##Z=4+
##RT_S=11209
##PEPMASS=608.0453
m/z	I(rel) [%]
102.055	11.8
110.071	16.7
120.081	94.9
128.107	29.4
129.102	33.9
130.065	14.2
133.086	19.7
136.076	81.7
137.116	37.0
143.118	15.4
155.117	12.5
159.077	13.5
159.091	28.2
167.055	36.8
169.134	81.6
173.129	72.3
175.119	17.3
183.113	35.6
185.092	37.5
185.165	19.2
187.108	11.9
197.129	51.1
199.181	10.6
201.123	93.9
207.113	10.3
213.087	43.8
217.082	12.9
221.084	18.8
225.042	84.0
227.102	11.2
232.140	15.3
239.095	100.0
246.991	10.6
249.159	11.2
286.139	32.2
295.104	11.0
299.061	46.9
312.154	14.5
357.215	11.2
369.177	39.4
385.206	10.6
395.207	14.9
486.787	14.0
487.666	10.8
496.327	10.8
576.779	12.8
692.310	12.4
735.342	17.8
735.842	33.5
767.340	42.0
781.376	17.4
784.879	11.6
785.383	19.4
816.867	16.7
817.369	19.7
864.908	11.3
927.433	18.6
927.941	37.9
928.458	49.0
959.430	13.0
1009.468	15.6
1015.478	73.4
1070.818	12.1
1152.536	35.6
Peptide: VTDPVGDIVSFM[Oxidation]HSFEEKYGR
Certainty: 99%
Next best: nothing close
Mods: oxidation on M12
Elemental formula: C108H161N27O35S
Explained intensity: 48%
Bond coverage: 11 of 20
From protein: FAS-associated factor 2 (FAF2, Q96CS3)
Location: 129-149
Protein's organism: Homo sapiens
Precursor neutral mass: 2428.152 Da
Explained peaks:
mz,ion
102.055,immonium E
110.071,immonium H
120.081,immonium F
136.076,immonium Y
173.129,a2
175.119,y1
183.113,b2-H2O
201.123,b2
232.140,y2
286.139,int. GDI
312.154,int. DPV
369.177,int. DPVG
385.206,int. VGDI
395.207,y3
576.779,y9++
735.342,y12-CH4SO++
767.340,y12++
781.376,y6
784.879,y13-CH4SO++
785.383,y13-CH4SO++ isotope
816.867,y13++
817.369,y13++ isotope
864.908,y14-NH3++
928.458,y7
959.430,y16++
1009.468,b18-NH3++
1015.478,y8
1152.536,y9

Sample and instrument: The material is from Homo sapiens. The sample: material: breast tumour tissue (FFPE) spiked with super-SILAC mix. Proteins were digested with trypsin. Fragmentation by HCD.